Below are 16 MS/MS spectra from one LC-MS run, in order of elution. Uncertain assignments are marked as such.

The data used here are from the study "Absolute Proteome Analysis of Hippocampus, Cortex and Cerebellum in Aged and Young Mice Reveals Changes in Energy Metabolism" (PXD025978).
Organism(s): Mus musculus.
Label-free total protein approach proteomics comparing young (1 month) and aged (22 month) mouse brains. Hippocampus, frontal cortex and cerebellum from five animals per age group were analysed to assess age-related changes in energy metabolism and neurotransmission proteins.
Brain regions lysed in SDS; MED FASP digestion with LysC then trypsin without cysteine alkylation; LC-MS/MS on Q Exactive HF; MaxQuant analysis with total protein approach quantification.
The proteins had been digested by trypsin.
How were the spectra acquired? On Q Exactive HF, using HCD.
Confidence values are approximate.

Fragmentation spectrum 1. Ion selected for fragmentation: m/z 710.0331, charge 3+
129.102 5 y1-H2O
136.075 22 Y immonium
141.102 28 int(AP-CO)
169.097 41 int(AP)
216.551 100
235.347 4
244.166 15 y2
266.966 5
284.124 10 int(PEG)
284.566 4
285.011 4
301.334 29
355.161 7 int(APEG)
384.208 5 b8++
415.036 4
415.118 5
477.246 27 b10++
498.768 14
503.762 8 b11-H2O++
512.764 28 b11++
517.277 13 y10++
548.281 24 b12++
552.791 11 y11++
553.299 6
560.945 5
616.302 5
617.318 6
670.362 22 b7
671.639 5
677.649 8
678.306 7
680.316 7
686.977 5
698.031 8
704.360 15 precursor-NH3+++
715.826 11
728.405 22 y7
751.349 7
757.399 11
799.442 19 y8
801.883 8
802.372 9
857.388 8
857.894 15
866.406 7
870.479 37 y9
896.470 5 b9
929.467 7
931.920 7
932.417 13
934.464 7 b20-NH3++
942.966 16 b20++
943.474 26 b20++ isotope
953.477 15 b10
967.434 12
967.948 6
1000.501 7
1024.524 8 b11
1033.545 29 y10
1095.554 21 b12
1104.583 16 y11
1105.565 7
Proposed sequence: LQRGGSAPEGAAYAAPRGSSPK
Match confidence: good
Competing matches: -
Backbone bonds with an ion: 10 of 21 | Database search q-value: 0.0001

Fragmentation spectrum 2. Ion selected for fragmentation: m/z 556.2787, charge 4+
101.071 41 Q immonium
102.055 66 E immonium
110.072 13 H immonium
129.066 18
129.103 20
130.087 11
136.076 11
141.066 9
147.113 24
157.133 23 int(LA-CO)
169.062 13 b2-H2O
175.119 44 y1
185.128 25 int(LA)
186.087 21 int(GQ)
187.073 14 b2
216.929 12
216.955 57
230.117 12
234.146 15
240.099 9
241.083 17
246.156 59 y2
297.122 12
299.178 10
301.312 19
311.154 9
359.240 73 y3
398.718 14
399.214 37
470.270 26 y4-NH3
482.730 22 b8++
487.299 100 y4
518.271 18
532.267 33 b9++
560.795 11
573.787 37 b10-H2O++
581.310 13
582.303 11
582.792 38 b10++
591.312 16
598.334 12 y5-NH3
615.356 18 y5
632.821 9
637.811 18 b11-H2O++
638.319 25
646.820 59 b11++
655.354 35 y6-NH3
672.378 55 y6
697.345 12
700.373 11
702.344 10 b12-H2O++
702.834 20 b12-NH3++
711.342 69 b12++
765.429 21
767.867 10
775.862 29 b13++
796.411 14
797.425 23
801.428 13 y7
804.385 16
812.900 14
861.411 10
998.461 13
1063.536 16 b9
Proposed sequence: ADLDHQRQVTQEEGQQLAR
Match confidence: firm
Competing matches: -
Backbone bonds with an ion: 12 of 18 | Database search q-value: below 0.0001

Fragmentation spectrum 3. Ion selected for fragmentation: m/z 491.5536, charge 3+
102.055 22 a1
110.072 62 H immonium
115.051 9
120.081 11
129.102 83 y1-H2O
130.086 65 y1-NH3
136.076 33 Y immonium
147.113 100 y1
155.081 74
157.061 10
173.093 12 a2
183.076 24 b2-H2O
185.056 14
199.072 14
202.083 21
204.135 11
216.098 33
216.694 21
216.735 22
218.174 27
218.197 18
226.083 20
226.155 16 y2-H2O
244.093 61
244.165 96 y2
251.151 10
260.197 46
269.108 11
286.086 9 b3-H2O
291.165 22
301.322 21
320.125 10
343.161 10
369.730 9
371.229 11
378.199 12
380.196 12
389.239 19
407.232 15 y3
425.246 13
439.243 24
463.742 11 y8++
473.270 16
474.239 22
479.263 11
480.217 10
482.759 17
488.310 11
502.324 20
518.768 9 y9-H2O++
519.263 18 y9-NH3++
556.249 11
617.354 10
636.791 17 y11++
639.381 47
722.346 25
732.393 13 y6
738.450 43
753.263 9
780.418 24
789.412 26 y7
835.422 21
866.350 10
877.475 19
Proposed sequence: EACDQHGPDIYPK
Match confidence: firm
Competing matches: -
Backbone bonds with an ion: 7 of 12 | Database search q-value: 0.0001

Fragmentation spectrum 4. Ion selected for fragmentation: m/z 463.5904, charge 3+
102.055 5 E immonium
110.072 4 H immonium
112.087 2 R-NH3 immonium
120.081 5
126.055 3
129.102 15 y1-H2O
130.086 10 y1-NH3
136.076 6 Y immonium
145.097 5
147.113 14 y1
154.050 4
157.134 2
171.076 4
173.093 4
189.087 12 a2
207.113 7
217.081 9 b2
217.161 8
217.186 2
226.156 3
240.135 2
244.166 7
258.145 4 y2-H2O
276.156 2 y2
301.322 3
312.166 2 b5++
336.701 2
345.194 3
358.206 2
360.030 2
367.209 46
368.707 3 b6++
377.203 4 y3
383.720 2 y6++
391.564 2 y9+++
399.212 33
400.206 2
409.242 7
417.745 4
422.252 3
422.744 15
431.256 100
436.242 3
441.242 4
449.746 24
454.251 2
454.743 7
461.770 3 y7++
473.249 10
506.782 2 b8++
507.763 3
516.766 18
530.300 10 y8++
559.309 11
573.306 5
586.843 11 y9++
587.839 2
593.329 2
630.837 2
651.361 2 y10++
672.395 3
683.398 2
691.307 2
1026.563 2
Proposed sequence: SELHRLYLTEK
Match confidence: firm
Competing matches: -
Backbone bonds with an ion: 9 of 10 | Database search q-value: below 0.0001

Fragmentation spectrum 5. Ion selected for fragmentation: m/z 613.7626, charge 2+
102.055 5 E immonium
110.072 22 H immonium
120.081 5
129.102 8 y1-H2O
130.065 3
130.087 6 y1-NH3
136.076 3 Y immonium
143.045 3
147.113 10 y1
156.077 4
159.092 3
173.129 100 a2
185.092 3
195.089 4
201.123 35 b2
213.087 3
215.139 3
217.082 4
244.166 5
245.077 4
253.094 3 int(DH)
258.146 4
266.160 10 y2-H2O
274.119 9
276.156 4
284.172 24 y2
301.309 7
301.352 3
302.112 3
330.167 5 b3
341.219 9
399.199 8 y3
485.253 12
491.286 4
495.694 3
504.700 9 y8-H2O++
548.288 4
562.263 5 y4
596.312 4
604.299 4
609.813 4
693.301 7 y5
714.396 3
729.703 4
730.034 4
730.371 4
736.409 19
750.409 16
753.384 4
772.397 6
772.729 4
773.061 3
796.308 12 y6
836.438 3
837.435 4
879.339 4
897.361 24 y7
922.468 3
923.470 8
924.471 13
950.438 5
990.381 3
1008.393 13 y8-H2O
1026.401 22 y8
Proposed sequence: SLETCMYDHK
Match confidence: firm
Competing matches: -
Backbone bonds with an ion: 8 of 9 | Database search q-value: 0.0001

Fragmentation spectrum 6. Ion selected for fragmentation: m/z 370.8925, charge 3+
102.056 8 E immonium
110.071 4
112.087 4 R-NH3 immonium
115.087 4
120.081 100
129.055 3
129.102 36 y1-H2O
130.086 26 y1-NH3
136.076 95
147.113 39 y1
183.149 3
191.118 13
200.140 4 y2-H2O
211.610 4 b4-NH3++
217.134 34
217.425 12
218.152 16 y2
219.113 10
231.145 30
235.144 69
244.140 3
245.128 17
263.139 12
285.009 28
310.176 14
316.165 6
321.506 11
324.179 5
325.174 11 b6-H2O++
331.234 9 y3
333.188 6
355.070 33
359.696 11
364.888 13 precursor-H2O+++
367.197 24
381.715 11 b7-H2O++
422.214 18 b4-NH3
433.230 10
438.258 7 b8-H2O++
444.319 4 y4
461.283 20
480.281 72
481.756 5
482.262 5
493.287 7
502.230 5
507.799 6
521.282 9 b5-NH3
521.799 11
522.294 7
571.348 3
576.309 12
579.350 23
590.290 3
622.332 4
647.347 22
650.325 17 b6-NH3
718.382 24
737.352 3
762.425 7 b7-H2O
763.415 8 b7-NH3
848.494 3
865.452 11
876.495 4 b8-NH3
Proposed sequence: QGPRVEILAK
Match confidence: good
Competing matches: -
Backbone bonds with an ion: 4 of 9 | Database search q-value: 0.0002

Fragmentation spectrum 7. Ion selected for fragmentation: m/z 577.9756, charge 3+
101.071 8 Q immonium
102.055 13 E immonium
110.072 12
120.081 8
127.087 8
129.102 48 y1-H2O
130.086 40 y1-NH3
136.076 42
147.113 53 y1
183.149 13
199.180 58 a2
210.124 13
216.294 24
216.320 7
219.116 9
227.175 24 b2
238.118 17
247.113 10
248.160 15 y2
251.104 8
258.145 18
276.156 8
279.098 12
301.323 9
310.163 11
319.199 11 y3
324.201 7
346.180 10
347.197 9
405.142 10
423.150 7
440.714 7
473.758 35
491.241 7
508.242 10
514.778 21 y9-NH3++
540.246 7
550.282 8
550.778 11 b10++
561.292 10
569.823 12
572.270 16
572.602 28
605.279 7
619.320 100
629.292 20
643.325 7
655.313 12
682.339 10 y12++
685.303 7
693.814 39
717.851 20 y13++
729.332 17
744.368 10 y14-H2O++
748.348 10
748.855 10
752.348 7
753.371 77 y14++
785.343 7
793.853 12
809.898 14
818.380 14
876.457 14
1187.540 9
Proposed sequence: LLAACSQREQALEATK
Match confidence: good
Competing matches: -
Backbone bonds with an ion: 7 of 15 | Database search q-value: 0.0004

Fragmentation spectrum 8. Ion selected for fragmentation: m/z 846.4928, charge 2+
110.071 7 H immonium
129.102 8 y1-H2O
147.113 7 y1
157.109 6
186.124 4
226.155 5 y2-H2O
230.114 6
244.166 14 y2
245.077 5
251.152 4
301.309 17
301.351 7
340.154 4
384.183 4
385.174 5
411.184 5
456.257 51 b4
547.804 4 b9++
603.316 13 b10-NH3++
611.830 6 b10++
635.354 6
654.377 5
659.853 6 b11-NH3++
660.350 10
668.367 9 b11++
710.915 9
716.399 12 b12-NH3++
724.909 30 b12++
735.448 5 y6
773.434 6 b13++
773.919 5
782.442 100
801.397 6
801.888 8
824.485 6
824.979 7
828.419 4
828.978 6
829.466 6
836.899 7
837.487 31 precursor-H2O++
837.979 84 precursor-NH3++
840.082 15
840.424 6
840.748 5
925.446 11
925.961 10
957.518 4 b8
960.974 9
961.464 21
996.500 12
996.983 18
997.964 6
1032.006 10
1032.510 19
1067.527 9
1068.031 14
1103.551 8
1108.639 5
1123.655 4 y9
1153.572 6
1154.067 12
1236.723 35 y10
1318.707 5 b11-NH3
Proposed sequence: RALDLTMRHQILPK
Match confidence: firm
Competing matches: -
Backbone bonds with an ion: 8 of 13 | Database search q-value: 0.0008

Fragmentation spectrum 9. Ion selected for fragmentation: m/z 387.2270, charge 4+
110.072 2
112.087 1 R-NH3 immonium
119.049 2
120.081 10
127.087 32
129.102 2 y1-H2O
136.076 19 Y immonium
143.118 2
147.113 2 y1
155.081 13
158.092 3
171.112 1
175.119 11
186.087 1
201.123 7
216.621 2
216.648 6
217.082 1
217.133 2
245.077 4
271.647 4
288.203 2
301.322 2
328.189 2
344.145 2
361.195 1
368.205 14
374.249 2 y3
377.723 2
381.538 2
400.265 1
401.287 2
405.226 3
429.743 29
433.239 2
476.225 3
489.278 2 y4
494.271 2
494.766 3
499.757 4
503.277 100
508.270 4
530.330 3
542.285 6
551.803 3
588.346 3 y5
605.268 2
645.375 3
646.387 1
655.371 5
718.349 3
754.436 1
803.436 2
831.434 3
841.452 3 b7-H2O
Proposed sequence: NLRLYQAVVDARK
Match confidence: fair
Competing matches: GQQHPGLLVNTLLR (speculative)
The fragments do not clearly separate these candidates.
Probably co-isolated: YDEVLHMVR/3 at m/z 387.86, with y1 175.12, y3 405.23, y4 542.29, y5 655.37, y6 754.44

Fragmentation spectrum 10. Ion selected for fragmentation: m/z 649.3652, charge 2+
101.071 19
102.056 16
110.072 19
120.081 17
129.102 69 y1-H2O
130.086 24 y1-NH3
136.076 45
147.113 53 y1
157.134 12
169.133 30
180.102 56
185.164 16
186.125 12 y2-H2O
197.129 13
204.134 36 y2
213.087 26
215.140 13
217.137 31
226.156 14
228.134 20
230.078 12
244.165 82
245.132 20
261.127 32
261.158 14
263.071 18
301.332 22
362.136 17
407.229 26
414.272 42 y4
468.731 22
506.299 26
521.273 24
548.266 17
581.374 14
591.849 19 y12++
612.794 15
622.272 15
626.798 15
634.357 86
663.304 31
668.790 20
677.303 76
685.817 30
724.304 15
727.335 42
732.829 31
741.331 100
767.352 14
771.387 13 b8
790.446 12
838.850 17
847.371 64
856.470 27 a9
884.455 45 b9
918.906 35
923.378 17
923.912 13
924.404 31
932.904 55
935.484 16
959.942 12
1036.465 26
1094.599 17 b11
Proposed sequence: DARGNLGSLPLGK
Match confidence: good
Competing matches: -
Backbone bonds with an ion: 5 of 12 | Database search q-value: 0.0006
Probably co-isolated: NDVCRPGRYYEQPDNGVLNYPK/4 at m/z 650.06, with b2 230.08, y2 244.17, y3 407.23, y4 521.27, y5 634.36, y7 790.45

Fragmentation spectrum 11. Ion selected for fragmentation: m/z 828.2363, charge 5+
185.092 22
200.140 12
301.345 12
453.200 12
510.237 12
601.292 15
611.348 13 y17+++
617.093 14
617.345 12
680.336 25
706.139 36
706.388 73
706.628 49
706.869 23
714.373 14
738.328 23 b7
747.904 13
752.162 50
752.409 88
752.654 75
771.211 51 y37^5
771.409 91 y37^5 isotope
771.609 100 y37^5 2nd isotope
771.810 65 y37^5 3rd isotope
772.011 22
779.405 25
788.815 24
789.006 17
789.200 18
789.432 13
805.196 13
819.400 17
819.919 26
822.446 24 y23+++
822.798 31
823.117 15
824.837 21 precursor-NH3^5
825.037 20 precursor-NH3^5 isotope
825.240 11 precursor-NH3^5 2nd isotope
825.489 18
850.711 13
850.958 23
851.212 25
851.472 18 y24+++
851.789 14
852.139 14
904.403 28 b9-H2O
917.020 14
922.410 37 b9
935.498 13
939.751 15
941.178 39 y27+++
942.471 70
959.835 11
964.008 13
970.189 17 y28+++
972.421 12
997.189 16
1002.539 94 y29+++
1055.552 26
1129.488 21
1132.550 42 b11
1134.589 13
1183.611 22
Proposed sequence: TPSPPEEPSPLPSPTASPNHTLAPASPAPVRPRSPSQTRK
Match confidence: tentative
Competing matches: -
Probably co-isolated: VTSGQQIYVNNAFSK/2 at m/z 828.42, with b6 601.29, y6 680.34, b7 714.37, y7 779.41, y8 942.47, y9 1055.55, y10 1183.61

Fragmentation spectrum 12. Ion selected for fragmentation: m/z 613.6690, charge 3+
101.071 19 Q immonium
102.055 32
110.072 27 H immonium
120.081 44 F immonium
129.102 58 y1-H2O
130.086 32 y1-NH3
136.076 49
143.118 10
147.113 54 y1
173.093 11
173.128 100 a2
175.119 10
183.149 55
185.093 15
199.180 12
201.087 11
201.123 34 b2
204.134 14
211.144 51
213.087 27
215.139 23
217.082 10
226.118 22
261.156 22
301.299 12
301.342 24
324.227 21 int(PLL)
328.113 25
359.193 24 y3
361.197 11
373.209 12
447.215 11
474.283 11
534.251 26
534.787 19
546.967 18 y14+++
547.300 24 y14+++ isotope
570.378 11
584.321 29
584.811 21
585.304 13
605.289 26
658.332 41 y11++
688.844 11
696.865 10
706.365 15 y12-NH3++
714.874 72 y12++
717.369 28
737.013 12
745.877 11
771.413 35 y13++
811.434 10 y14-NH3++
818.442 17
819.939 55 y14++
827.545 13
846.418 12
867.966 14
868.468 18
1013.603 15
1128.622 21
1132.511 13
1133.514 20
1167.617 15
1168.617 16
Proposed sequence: TVPLLFASMVQRHPDK
Match confidence: good
Competing matches: -
Backbone bonds with an ion: 6 of 15 | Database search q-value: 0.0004

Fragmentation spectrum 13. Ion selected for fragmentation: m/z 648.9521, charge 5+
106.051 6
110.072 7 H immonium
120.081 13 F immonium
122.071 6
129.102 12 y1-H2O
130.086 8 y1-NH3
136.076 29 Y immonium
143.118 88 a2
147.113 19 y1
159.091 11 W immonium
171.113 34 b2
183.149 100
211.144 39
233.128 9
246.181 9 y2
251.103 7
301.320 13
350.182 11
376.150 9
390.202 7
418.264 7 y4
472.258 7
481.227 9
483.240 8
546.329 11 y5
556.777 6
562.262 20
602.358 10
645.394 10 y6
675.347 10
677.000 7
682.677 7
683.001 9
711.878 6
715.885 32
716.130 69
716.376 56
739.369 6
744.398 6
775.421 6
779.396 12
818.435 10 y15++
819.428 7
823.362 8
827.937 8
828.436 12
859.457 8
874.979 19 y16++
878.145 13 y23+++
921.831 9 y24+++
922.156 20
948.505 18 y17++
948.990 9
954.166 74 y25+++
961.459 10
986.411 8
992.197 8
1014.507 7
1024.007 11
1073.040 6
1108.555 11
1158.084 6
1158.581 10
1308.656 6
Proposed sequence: AVPLPMTVRGHWFLSPRTEYSVAVQTAVK
Match confidence: good
Competing matches: -
Backbone bonds with an ion: 12 of 28 | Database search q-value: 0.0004

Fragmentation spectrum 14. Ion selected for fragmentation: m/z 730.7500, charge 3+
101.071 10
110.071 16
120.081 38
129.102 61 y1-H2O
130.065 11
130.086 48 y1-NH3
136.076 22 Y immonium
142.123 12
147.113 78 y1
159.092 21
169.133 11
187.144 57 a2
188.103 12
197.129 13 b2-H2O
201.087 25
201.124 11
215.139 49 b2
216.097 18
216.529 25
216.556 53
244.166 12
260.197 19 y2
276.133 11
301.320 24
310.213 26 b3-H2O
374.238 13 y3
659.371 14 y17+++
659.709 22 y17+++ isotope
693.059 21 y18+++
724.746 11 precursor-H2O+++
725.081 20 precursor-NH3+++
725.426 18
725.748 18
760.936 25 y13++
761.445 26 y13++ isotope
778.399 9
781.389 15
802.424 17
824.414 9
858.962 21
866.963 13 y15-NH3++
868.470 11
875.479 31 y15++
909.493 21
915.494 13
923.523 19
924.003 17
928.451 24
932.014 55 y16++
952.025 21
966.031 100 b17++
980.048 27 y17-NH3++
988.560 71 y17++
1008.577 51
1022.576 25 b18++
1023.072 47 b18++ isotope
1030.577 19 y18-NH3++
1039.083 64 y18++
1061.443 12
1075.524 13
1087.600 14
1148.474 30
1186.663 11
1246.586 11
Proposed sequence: LTILNDRGVGMLTRLYNIK
Match confidence: good
Competing matches: -
Backbone bonds with an ion: 8 of 18 | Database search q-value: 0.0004

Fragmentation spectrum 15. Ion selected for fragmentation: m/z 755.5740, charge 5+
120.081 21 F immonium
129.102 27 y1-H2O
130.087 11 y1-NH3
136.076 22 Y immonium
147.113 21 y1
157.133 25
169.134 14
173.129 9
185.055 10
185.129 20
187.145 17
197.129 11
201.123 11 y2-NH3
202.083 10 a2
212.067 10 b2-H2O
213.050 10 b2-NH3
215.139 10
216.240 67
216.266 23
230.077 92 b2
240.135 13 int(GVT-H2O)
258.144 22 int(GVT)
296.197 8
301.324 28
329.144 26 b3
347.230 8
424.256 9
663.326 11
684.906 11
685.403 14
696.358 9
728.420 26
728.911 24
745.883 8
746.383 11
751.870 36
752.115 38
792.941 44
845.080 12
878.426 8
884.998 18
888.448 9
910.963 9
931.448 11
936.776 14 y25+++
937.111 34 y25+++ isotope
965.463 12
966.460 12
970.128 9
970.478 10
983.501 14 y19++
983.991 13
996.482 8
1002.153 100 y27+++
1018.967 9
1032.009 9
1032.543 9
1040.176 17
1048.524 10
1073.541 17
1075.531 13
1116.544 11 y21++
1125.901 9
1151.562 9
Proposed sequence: DNVAGVTLPVFEHYHEGTDSYELTGLARGGEQLAK
Match confidence: tentative
Competing matches: -

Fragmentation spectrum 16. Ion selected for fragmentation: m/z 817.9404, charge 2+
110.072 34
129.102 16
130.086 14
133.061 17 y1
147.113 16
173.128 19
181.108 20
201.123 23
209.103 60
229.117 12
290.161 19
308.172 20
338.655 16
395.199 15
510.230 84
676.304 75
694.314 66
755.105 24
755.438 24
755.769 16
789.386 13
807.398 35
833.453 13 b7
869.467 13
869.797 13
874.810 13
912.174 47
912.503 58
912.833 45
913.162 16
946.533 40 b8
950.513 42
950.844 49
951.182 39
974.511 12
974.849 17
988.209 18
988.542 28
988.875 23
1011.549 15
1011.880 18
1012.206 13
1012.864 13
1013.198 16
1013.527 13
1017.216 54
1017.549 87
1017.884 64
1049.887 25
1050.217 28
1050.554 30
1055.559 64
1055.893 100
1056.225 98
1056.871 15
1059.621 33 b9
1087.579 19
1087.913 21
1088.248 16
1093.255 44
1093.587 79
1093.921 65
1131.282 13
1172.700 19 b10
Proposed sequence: LYRTDLALILSAGDN
Match confidence: good
Competing matches: -
Backbone bonds with an ion: 5 of 14 | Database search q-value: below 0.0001